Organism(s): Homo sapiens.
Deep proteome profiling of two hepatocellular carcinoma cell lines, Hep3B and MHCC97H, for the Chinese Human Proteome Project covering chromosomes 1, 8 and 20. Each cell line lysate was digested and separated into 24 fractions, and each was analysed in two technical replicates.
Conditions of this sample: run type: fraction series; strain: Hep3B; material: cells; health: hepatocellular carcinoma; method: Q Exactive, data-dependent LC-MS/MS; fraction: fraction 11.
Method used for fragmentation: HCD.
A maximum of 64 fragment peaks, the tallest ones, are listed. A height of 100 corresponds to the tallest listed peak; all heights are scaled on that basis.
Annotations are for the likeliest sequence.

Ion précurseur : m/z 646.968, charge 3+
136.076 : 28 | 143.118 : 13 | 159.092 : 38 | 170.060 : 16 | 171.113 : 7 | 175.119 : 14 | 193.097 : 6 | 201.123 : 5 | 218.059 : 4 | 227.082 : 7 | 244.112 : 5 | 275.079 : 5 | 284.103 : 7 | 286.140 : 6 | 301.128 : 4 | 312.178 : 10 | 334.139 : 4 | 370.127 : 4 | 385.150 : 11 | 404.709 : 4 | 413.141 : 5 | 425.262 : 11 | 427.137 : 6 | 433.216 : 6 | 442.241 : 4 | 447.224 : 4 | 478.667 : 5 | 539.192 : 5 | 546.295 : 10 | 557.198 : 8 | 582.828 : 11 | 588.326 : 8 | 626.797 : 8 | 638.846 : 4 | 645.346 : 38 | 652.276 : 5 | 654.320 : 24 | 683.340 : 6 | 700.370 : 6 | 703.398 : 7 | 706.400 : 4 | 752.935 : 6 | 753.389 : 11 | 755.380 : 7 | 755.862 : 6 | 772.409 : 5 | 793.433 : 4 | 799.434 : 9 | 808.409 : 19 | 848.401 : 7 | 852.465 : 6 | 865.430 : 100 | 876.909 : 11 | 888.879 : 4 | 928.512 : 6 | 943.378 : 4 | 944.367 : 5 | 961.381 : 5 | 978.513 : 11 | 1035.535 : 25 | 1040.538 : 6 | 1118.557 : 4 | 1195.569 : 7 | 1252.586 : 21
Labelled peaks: 175.119 y(1), 312.178 y(2), 425.262 y(3), 588.326 y(4), 645.346 y(5), 808.409 y(6), 404.709 y(6)++, 865.430 y(7), 433.216 y(7)++, 978.513 y(8), 1035.535 y(9), 1195.569 y(10), 1252.586 y(11), 626.797 y(11)++, 683.340 y(12)++, 848.401 y(16)++, 876.909 y(17)++, 301.128 b(3), 961.381 b(10), 943.378 b(10)-H2O, 143.118 LG-CO internal, 171.113 LG internal, 201.123 SL internal, 218.059 GC[+57.0215] internal, 275.079 GC[+57.0215]G internal, 136.076 imm. Y, 159.092 imm. W
Potential peptides:
1. WGGEGSLGC[+57.0215]GIGYGYLHR	very high
Calculated monoisotopic mass: 1937.8843 Da; Measured neutral mass: 1937.882 Da